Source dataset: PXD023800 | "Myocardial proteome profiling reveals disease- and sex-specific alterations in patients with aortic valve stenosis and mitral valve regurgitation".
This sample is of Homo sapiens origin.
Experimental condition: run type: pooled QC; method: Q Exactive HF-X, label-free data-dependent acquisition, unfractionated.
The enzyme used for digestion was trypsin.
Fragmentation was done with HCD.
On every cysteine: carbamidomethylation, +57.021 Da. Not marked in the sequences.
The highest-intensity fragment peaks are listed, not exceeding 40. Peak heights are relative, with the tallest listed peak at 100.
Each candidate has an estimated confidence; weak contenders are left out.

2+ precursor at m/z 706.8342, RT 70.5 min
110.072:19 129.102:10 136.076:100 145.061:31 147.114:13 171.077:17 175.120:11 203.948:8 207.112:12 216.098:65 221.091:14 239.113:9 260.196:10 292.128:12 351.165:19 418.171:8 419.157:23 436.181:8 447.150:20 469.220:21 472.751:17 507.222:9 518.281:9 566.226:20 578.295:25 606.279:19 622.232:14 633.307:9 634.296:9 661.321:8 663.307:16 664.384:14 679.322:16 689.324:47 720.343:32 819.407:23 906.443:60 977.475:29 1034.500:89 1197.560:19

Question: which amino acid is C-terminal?
Lysine (K).

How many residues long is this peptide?
Peptide length = 14 residues.

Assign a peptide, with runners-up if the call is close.
SGAYGASVSDEELK (0.99)

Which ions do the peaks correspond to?
129.102 is y1-H2O, 136.076 is Imm-Y, 145.061 is b2, 147.114 is y1, 216.098 is b3, 221.091 is YG internal, 260.196 is y2, 292.128 is GAY internal, 418.171 is b5-H2O, 436.181 is b5, 507.222 is b6, 518.281 is y4, 633.307 is y5, 663.307 is y13++, 720.343 is y6, 819.407 is y7, 906.443 is y8, 977.475 is y9, 1034.500 is y10, 1197.560 is y11